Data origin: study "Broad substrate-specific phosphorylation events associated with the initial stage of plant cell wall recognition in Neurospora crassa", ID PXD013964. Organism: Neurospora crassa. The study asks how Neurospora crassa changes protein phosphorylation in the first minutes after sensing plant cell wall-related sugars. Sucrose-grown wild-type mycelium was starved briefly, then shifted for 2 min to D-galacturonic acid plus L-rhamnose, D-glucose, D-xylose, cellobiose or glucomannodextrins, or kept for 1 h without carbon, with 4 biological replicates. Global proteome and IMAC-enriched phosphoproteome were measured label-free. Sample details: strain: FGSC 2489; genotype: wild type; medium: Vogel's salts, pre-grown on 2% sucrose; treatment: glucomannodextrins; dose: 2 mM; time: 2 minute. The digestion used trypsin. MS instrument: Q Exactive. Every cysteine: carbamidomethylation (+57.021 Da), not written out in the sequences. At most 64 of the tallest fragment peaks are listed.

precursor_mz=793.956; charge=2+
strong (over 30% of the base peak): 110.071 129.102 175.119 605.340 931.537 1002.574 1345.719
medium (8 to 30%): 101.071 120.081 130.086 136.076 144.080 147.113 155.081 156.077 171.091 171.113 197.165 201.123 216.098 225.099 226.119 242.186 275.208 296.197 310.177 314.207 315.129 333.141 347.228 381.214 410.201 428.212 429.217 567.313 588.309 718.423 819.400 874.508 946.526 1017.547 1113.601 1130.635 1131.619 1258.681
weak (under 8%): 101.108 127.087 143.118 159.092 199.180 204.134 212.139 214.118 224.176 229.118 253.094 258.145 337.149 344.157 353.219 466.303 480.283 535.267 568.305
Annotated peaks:
y1 +R: 175.119
y5: 605.340
y6 +L: 718.423
y8 +GV: 874.508
y9 +G: 931.537
y10 +A: 1002.574
y11 +Q: 1130.635
y12 +Q: 1258.681
y13 +S: 1345.719
b2 +KL: 242.186
y5-NH3: 588.309
y11-NH3: 1113.601
b2-H2O: 224.176
b5-NH3: 568.305
a1: 101.108
internal-GGV: 214.118
internal-SQQ: 344.157
imm Q: 101.071
imm Y: 136.076
Rank 1: KLSQQAGGVLPGLYR
Match confidence: very high
PTMs: none
Share of listed intensity explained: 40%
Species: Neurospora crassa
Residues the ladder does not order: K1-L2, G8-V9, P11-Y14